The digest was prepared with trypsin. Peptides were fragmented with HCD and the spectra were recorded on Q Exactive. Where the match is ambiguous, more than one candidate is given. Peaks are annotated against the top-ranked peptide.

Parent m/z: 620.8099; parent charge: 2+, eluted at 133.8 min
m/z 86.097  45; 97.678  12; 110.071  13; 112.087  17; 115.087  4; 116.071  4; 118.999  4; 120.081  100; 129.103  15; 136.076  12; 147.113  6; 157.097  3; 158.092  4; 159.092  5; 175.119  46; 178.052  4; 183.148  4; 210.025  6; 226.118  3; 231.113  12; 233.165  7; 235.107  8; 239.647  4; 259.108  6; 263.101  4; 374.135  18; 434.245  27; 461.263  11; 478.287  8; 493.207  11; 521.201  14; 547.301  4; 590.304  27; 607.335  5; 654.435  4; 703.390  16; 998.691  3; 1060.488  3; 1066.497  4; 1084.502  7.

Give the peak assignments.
{"86.097": "immonium L/I", "112.087": "immonium R-NH3", "120.081": "immonium F", "158.092": "y1-NH3", "175.119": "y1", "231.113": "a2", "235.107": "internal-FD-CO", "259.108": "b2", "263.101": "internal-FD", "374.135": "b3", "434.245": "y6(2+)", "461.263": "y3-NH3", "478.287": "y3", "493.207": "a4", "521.201": "b4", "590.304": "y4-NH3", "607.335": "y4", "703.390": "y5-NH3", "1066.497": "b8"}

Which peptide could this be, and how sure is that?
* (pyro)-QFDFIEFRR 99%

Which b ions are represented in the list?
b2, b3, b4 and b8.

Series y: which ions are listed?
y1, y3, y4 and y6.

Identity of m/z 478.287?
You are looking at y3 at m/z 478.287, which corresponds to the last 3 residues (FRR), charge 1+.